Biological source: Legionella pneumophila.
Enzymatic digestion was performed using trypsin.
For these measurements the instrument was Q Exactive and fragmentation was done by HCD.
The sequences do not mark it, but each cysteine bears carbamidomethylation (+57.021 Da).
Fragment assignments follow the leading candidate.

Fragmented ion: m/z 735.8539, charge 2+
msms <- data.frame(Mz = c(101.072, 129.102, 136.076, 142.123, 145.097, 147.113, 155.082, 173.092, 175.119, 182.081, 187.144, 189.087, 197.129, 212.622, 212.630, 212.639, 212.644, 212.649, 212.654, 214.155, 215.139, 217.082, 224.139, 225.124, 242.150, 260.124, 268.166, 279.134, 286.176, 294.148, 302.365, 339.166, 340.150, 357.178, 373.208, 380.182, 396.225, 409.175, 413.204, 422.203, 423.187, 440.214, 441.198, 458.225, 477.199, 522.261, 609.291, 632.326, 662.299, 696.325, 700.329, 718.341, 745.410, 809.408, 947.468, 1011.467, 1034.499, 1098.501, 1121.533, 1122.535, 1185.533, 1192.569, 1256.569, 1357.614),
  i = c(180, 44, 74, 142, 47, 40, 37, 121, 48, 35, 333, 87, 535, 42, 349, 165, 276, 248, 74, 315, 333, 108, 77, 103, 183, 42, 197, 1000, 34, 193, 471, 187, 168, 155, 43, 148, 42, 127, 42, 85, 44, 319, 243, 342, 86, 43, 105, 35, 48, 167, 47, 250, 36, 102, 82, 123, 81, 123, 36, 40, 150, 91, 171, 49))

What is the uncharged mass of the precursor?
1469.693 Da = 2 × (m/z − 1.00728).

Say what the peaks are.
129.102,y1-H2O
147.113,y1
187.144,a2
197.129,b2-H2O
215.139,b2
260.124,TAS internal
268.166,b3-H2O
286.176,b3
294.148,y2
373.208,b4
409.175,y3
522.261,y4
609.291,y5
632.326,y6-CH4SO
662.299,b7
696.325,y6
745.410,y7-CH4SO
809.408,y7
947.468,y9-CH4SO
1011.467,y9
1034.499,y10-CH4SO
1098.501,y10
1121.533,y11-CH4SO
1122.535,y11-CH4SO 13C
1185.533,y11
1192.569,y12-CH4SO
1256.569,y12
1357.614,y13

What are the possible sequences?
ITASSSDLSSIDM(+15.99)K, probability 0.99

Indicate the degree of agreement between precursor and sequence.
The deviation from the calculated m/z of 735.8532 is +0.9 ppm.

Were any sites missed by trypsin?
No.